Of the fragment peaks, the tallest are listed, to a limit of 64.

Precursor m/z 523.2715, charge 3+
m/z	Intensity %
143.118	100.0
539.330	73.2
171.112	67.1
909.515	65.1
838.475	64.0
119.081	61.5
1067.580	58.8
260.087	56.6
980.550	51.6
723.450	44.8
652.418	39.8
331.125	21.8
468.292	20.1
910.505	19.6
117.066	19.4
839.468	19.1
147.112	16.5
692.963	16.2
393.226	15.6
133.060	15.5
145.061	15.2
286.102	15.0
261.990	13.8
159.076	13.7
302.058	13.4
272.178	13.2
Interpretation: VASGDASAADALAAHLK [99%]
Chemical formula: C66H110N20O24
Mass error: -4.8 ppm
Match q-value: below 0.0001
From protein: Elongation factor 3 (CHLRE_04g222700v5, A8ISZ1)
Organism: Chlamydomonas reinhardtii
Precursor neutral mass: 1566.793 Da
Peak identities: 147.112 [y1 +K]; 468.292 [y4 +AHL]; 539.330 [y5 +A]; 652.418 [y6 +L]; 723.450 [y7 +A]; 838.475 [y8 +D]; 909.515 [y9 +A]; 980.550 [y10 +A]; 1067.580 [y11 +S]; 171.112 [b2 +VA]; 143.118 [a2]; 117.066 [int(SG-CO)]; 145.061 [int(SG)]; 159.076 [int(AS)]; 260.087 [int(SGD)]; 331.125 [int(ASGD)]; 393.226 [int(LAAH)]

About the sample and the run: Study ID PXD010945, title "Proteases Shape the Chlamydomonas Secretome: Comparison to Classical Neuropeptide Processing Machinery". Origin (species): Chlamydomonas reinhardtii. Soluble mating secretome separated by SDS-PAGE, gel slices in-gel digested with trypsin; nanoUPLC C18 reversed-phase, 3-35% acetonitrile gradient, Orbitrap Fusion DDA; Mascot search. Experimental condition: material: soluble secretome of mating gametes; extract: SDS-PAGE gel slice, tryptic digest. For digestion, trypsin was used. Measurements were performed with Orbitrap Fusion as the instrument.